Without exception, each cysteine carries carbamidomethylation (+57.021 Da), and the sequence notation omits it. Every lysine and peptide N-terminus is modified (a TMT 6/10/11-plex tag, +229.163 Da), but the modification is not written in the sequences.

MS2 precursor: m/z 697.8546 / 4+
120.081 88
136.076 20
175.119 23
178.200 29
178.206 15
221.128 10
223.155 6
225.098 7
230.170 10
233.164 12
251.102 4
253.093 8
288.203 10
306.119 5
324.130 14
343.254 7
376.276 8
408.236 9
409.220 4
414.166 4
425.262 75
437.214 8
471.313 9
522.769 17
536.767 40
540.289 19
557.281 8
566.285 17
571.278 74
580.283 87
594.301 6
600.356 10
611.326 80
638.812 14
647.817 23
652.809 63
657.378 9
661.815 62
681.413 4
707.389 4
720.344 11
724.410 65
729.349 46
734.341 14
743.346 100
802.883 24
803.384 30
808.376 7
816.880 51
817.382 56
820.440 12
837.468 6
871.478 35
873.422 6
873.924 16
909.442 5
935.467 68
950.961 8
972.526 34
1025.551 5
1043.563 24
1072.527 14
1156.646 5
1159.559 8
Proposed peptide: LQEGYDHSYYFIATFIADHIR (confidence 99%)
Formula: C128[13C]4H187N30[15N]O36
Calculated mass: 2787.3860 Da
Mass error: +1.2 ppm
From protein: S-formylglutathione hydrolase (Esd, Q9R0P3)
Residues: 254-274
Observed mass: 2787.389 Da
Fragment ions:
b10++: 743.346
imm. F: 120.081
b8++: 580.283
y5+: 611.326
y3+: 425.262
b8-H2O++: 571.278
b6+: 935.467
y6+: 724.410
b9-H2O++: 652.809
b9++: 661.815
b11++ 13C: 817.382
b11++: 816.880
b7++: 536.767
y7+: 871.478
y8+: 972.526
y9+: 1043.563
y1+: 175.119
imm. Y: 136.076
y4+: 540.289
b7+: 1072.527
b10-H2O++: 734.341
int. ADH: 324.130
b5+: 820.440
intact tag: 230.170
y2+: 288.203
b3+: 600.356
b4+: 657.378
y3-NH3+: 408.236
b2+: 471.313
int. DH: 253.093
int. IADH: 437.214
b8+: 1159.559
int. HS: 225.098
b1+: 343.254
y5-NH3+: 594.301
b12++: 873.422
y9-H2O+: 1025.551
y10+: 1156.646
int. SYY: 414.166
y6-NH3+: 707.389
int. SY: 251.102

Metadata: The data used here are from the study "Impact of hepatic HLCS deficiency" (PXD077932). The sample under study is from Mus musculus. Conditions of this sample: run type: fraction series; material: liver; genotype: Hlcs floxed; time: 24 h fasted; tmt mix: eGFP-injected control and iCre-injected Hlcs liver knockout; fraction: 11. The digestion used trypsin. Data were collected with HCD fragmentation on Orbitrap Fusion Lumos.